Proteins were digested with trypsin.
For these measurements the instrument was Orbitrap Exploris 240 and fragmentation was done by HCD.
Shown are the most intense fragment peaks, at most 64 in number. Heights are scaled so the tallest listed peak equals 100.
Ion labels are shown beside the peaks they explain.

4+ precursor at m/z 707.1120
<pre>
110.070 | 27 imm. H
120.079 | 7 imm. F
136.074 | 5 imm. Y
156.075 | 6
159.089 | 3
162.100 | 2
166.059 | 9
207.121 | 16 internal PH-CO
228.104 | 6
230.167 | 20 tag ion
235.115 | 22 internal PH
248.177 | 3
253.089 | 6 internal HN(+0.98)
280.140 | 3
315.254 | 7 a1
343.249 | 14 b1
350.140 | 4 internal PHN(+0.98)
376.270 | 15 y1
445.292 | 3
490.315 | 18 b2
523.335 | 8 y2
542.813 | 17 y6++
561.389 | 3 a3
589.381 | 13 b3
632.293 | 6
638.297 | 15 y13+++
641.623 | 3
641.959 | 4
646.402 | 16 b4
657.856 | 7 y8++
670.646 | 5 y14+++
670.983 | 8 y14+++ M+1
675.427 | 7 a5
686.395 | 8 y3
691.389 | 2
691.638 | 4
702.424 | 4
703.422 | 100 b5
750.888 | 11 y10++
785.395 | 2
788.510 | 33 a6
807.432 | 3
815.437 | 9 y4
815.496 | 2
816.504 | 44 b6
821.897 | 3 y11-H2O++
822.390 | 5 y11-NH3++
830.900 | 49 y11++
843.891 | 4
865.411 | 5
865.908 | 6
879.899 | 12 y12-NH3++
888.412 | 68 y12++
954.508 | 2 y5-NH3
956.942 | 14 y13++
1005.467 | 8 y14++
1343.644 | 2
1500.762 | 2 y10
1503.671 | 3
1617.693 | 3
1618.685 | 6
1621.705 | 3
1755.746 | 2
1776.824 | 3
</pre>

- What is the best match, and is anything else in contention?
    (+229.16)-IFVGGIPHN(+0.98)C(+57.02)GETELREYFK(+229.16), 0.99

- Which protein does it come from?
  DAZ-associated protein 1 (Dazap1, Q9JII5), residues 115 to 134.